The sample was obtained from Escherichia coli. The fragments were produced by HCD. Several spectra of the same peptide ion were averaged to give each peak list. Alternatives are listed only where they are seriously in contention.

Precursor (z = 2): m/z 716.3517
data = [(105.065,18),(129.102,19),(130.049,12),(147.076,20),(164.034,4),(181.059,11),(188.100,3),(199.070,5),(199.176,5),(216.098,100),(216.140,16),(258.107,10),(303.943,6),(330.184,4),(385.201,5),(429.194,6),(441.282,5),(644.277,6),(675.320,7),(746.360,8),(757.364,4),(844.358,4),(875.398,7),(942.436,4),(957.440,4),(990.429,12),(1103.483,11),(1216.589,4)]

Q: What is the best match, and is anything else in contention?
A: SQILDEAKAEAEQ
ID confidence: confident

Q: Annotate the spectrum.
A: y1-NH3 130.049, y1 147.076, a2 188.100, b2-NH3 199.070, b2 216.098, y2-H2O 258.107, y8-H2O++ 429.194, y6 675.320, y7 746.360, b7 757.364, y8 875.398, y9 990.429, y11 1216.589